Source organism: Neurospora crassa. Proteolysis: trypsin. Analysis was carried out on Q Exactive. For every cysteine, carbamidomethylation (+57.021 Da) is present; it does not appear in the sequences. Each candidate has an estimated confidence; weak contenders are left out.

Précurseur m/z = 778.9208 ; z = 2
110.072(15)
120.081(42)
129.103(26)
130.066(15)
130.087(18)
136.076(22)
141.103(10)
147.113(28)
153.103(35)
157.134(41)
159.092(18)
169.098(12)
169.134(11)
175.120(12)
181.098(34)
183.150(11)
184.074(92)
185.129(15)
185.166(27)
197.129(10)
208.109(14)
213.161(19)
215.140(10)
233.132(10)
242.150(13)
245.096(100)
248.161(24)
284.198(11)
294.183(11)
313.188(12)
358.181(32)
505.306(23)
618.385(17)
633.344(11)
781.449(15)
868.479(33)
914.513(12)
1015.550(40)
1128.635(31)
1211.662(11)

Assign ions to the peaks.
y1 (147.113) | y2 (248.161) | y6 (618.385) | y7 (781.449) | y8 (868.479) | y9 (1015.550) | y10 (1128.635) | b2 (185.129) | y1-H2O (129.103) | y1-NH3 (130.087) | a2 (157.134) | int LPM[Oxidation] (358.181) | imm. F (120.081) | imm. Y (136.076)

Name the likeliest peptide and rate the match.
ALPM[Oxidation]LFSYLGSLTK
P(correct): 0.99

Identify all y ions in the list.
y1, y2, y6, y7, y8, y9 and y10.

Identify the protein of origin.
V-type proton ATPase subunit H (vma-13, Q7SGA4), residues 159 to 172.